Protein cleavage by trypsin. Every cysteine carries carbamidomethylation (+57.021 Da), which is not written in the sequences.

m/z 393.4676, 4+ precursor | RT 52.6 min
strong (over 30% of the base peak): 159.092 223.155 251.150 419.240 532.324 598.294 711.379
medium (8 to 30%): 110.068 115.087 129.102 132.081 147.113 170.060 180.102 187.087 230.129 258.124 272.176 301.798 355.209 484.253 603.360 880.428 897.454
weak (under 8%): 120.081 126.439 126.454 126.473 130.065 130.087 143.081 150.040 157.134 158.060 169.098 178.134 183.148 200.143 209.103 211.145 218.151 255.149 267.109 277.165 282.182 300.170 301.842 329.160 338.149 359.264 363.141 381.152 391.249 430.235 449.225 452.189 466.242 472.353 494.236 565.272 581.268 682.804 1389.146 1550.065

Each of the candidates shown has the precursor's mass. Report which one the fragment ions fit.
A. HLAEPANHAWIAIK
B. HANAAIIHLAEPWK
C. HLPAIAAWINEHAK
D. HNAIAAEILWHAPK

Answer: C

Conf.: 0.99
Matched peaks: 251.150 is b2, 419.240 is b4, 159.092 is immonium W, 711.379 is y6, 598.294 is y5, 223.155 is a2, 532.324 is b5, 272.176 is internal WI-CO, 258.124 is internal AW, 230.129 is internal AW-CO, 897.454 is y7, 355.209 is y3, 115.087 is internal AA-CO, 484.253 is y4, 603.360 is b6, 880.428 is y7-NH3, 129.102 is y1-H2O, 147.113 is y1, 329.160 is internal AAW, 143.081 is internal AA, 209.103 is internal HA, 218.151 is y2, 282.182 is internal LPA, 381.152 is internal NEH, 452.189 is internal NEHA, 466.242 is y4-H2O, 581.268 is y5-NH3, 494.236 is internal INEH, 169.098 is internal PA, 130.087 is y1-NH3, 300.170 is internal WI, 267.109 is internal EH, 363.141 is internal NEH-H2O, 211.145 is internal LP, 183.148 is internal LP-CO